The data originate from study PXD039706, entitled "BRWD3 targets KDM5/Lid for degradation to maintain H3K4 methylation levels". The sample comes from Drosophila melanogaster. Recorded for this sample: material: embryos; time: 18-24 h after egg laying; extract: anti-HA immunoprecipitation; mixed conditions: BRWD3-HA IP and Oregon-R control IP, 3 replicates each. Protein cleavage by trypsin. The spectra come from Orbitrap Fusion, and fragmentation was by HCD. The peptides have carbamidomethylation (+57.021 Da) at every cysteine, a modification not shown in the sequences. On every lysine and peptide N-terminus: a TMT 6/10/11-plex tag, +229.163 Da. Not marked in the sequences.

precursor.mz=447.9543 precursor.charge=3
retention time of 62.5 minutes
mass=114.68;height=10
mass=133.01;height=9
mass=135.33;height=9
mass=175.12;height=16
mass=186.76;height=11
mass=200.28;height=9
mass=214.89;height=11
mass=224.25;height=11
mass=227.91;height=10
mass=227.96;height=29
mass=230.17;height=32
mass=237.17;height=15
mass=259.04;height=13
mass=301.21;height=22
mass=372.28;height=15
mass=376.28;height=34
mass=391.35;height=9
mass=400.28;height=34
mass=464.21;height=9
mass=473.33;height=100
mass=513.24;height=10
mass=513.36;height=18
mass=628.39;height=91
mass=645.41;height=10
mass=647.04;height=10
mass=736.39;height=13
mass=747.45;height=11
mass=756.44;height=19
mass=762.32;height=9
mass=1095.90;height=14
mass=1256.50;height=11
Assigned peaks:
ion	m/z
y1 +K	376.28
y2 +P	473.33
y2++	237.17
b1 +A	301.21
b2 +V	400.28
b3 +L	513.36
b4 +D	628.39
b5 +Q	756.44
a2	372.28
tag ion	230.17
Ranking:
  AVLDQLPK, probability 0.99
Mods: only the fixed ones; Chemical formula: C56[13C]8H110N12[15N]2O16; Theoretical neutral mass: 1340.8433 Da; Intensity explained: 61%; Bonds covered: 7 of 7; Residues the ladder does not order: none